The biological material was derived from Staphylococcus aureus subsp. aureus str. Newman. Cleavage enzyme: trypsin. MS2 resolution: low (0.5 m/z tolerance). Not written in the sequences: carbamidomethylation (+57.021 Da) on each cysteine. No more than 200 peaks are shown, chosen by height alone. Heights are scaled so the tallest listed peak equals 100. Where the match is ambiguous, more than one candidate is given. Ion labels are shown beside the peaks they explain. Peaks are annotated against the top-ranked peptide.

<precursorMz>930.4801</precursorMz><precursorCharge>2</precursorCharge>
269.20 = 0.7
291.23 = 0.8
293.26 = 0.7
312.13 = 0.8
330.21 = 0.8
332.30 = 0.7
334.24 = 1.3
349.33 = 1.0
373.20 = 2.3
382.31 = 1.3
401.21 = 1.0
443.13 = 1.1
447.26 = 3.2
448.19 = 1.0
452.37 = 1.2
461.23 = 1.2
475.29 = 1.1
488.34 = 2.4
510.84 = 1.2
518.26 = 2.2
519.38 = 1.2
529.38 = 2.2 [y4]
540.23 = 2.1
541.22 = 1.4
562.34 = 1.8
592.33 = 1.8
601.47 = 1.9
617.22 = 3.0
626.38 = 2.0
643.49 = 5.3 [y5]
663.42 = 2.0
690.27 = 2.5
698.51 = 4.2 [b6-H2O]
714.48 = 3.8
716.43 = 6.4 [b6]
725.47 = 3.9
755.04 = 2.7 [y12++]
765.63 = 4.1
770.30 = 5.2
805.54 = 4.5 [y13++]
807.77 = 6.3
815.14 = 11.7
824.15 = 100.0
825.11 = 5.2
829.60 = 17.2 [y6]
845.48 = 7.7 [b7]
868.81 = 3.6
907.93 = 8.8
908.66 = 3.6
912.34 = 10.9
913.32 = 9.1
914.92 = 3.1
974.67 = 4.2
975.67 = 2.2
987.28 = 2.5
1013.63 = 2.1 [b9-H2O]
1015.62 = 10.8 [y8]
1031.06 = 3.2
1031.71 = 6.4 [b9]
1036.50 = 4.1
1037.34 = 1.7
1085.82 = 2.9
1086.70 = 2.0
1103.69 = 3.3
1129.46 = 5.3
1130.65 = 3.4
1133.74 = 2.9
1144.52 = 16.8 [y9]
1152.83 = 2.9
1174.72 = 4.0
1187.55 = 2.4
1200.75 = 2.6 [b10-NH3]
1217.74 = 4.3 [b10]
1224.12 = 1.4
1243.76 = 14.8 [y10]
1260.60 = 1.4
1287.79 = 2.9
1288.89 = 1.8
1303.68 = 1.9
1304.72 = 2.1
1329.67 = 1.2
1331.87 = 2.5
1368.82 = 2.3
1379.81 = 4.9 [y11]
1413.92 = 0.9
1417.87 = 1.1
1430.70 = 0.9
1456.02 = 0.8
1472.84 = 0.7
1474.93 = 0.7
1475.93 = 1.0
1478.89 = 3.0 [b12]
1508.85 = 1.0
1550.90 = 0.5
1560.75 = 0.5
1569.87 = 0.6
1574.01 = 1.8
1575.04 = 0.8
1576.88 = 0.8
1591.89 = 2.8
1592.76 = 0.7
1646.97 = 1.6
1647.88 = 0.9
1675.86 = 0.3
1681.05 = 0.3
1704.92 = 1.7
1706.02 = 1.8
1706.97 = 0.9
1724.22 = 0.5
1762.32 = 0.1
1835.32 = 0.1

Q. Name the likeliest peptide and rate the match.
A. {"YSTEK[+8.0142]VESVWNFINK[+8.0142]": "99%"}

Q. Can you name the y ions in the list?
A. y4, y5, y6, y8, y9, y10, y11, y12 and y13.

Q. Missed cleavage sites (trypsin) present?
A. No missed cleavages.

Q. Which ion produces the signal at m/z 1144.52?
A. The peak at m/z 1144.52 comes from y9, that is, the last 9 residues (ESVWNFINK), charge 1+.